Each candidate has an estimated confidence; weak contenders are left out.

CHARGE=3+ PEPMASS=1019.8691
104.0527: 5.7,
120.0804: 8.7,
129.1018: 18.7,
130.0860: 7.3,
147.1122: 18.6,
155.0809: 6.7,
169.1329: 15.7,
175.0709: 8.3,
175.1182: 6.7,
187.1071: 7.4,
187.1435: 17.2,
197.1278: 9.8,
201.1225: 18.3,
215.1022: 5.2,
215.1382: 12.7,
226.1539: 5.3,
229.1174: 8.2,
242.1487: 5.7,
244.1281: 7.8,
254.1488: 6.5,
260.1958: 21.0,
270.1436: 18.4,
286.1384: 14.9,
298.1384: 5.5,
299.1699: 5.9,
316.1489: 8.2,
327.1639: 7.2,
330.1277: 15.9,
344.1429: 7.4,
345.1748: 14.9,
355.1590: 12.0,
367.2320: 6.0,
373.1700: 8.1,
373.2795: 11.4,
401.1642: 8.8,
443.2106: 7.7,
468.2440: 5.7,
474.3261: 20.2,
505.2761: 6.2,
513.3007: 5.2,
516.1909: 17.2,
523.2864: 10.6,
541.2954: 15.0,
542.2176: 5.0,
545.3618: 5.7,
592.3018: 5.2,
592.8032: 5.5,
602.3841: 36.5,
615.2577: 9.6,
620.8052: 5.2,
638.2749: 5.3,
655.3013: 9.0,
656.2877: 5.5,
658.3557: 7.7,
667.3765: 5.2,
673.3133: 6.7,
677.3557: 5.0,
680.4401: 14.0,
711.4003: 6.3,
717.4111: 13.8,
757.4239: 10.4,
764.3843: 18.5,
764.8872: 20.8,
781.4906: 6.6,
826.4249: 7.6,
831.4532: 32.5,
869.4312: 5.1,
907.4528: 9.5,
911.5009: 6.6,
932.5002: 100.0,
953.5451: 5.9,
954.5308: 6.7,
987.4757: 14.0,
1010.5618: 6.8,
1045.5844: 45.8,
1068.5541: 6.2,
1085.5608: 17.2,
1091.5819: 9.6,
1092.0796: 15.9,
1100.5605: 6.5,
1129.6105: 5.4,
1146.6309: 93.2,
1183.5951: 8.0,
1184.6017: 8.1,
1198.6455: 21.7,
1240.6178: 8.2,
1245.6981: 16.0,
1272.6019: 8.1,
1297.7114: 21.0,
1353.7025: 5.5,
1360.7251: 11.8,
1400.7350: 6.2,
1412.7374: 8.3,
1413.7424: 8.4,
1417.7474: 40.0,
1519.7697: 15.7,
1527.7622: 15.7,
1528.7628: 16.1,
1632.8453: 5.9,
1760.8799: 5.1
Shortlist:
- SSLGPVGLDKMLVDDIGDVTITNDGATILK [0.99]
Mods: none
Explained intensity: 74%
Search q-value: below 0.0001
Protein match: T-complex protein 1 subunit alpha (TCP1, P17987)
Residues the ladder does not order: L3-G4, P5-V6, G7-L8, K10-M11
Labelled peaks: {"immonium M": 104.05, "y1-H2O": 129.10, "y1-NH3": 130.09, "y1": 147.11, "internal GP": 155.08, "internal PV-CO": 169.13, "b2": 175.07, "internal VD-CO": 187.11, "y3²⁺": 187.14, "internal PV": 197.13, "internal SL": 201.12, "internal VD": 215.10, "internal TI": 215.14, "internal LD": 229.12, "internal DK": 244.13, "internal GPV": 254.15, "y2": 260.20, "b3-H2O": 270.14, "internal GLD": 286.14, "internal DVT-H2O": 298.14, "internal DVT": 316.15, "b4-H2O": 327.16, "internal VDD": 330.13, "internal DDI": 344.14, "b4": 345.17, "internal LGPV": 367.23, "internal GDVT": 373.17, "y3": 373.28, "internal DDIG": 401.16, "internal LVDD": 443.21, "y4": 474.33, "a6": 513.30, "b6-H2O": 523.29, "b6": 541.30, "y5": 545.36, "y6": 602.38, "b8": 711.40, "y7": 717.41, "b15²⁺": 764.38, "b15²⁺ iso1": 764.89, "b9": 826.42, "y8": 831.45, "y9": 932.50, "y10": 1045.58, "b11": 1085.56, "y11-NH3": 1129.61, "y11": 1146.63, "b12": 1198.65, "y12": 1245.70, "b13": 1297.71, "y13": 1360.73, "b14": 1412.74, "b14 iso1": 1413.74, "y14": 1417.75, "b15": 1527.76, "b15 iso1": 1528.76, "y17": 1760.88}

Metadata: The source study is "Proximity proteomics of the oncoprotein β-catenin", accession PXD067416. Taxonomy: Homo sapiens. Proteins were digested with trypsin. Spectra were recorded on LTQ Orbitrap Velos using HCD fragmentation.